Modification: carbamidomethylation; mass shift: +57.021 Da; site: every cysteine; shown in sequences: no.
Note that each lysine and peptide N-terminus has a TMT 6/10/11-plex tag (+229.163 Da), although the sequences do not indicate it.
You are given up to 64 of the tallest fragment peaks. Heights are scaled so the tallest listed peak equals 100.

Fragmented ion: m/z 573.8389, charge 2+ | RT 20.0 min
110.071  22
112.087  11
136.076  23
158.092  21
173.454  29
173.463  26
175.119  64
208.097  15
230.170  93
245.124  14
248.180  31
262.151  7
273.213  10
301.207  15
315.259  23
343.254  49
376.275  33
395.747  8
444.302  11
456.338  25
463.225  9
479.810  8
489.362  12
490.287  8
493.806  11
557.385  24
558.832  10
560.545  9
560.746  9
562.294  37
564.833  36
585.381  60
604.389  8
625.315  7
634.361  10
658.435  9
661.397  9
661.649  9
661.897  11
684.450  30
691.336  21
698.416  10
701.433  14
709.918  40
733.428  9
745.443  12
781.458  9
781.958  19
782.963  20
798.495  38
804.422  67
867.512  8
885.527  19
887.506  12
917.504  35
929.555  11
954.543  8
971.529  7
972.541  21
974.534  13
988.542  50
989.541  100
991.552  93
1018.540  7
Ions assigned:
112.09,Imm-R-NH3
158.09,y(1)-NH3
175.12,y(1)
230.17,intact tag
245.12,y(2)-NH3
262.15,y(2)
315.26,a(1)
343.25,b(1)
456.34,b(2)
463.23,y(4)
557.39,a(3)
562.29,y(5)
564.83,precursor-H2O++
585.38,b(3)
684.45,b(4)
691.34,y(6)
781.46,b(5)-NH3
798.50,b(5)
804.42,y(7)
867.51,b(6)-H2O
885.53,b(6)
954.54,b(7)-H2O
Potential peptides:
#1 LLEVNSSR, 99%
Mods: only the fixed ones | Formula: C46[13C]4H88N13[15N]O16 | Calculated monoisotopic mass: 1145.6607 Da | Precursor error: +2.2 ppm | Bonds covered: 7 of 7 | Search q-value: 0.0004 | Measured neutral mass: 1145.663 Da | Stretches of unproven order: none

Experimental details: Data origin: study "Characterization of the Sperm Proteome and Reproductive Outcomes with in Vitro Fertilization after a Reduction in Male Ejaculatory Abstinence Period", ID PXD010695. Sample: Homo sapiens. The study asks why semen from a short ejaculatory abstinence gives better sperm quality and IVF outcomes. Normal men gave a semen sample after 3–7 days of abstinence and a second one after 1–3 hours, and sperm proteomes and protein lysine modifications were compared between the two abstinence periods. Conditions of this sample: material: sperm from semen; clinical group: normal. Proteolysis: trypsin. Instrument: Orbitrap Fusion, HCD.